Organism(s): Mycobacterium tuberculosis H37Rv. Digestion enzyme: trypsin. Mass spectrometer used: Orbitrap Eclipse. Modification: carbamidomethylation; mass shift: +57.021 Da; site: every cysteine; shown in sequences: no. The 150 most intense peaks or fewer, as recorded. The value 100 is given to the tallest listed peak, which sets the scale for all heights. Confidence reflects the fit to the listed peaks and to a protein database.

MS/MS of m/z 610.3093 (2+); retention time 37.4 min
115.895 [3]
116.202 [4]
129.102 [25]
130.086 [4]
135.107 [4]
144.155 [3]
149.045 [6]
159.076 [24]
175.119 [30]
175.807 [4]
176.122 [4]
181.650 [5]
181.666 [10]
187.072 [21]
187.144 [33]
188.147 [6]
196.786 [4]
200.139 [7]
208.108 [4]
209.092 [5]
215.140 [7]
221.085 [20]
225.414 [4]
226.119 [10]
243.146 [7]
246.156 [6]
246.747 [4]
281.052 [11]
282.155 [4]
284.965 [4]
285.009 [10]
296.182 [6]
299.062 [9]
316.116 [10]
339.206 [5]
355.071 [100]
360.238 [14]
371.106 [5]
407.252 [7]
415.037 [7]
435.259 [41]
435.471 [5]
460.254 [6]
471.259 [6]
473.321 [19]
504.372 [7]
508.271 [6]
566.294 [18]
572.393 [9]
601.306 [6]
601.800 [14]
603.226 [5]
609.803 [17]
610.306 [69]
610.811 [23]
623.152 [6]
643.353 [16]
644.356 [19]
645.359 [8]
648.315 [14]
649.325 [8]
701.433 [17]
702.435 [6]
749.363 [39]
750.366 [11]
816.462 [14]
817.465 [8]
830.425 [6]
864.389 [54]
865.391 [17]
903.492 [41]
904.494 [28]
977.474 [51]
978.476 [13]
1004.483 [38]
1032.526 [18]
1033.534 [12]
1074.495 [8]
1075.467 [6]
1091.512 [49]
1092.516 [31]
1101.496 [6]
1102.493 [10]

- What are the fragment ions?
  175.119 [y1 +R], 460.254 [y4 +GVE], 648.315 [y6 +GM], 749.363 [y7 +T], 864.389 [y8 +D], 977.474 [y9 +I], 1091.512 [y10 +N], 243.146 [b2 +KN], 471.259 [b4 +ID], 1074.495 [y10-NH3], 226.119 [b2-NH3], 339.206 [b3-NH3], 601.306 [p-H2O++], 601.800 [p-NH3++], 610.306 [p++], 176.122 [y1 isotope], 610.811 [p++ isotope], 750.366 [y7 isotope], 865.391 [y8 isotope], 978.476 [y9 isotope], 1092.516 [y10 isotope]

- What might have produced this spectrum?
  KNIDTGMGVER
Confidence: 99%

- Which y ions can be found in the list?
  y1, y4, y6, y7, y8, y9 and y10.